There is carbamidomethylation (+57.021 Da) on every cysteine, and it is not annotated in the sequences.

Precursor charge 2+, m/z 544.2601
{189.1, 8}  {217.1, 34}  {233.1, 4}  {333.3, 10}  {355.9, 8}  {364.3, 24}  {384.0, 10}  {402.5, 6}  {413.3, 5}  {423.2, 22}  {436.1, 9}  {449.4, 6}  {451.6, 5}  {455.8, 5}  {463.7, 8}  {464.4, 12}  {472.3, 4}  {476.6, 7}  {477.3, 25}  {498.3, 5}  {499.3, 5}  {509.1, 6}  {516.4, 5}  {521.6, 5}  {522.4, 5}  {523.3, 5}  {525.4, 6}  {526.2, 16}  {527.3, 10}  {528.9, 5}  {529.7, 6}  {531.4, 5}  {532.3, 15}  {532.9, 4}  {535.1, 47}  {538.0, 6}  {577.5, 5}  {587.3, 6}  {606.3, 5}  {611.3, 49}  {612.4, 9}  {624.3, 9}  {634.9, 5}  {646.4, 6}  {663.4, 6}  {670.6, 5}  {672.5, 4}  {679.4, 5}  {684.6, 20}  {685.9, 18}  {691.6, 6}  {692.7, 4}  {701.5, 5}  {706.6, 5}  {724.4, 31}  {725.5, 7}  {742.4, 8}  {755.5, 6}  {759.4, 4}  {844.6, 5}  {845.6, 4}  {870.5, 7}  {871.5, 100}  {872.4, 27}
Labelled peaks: y3 at 333.3, y4 at 464.4, y5 at 611.3, y6 at 724.4, y7 at 871.5, b2 at 217.1, b3 at 364.3, b4 at 477.3, b5 at 624.3, b6 at 755.5, b7 at 870.5, b5-H2O at 606.3, a2 at 189.1, parent-H2O 2+ at 535.1, y5 iso1 at 612.4, y6 iso1 at 725.5, y7 iso1 at 872.4
Putative IDs: {"SEFLFMDAK": "99%"}
Calculated mass: 1086.5056 Da
Bond coverage: 6 of 8
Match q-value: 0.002
Neutral mass: 1086.506 Da
Residues the ladder does not order: S1-E2, A8-K9

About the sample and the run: Protein digestion was performed with trypsin. Fragment m/z values are accurate only to about 0.5.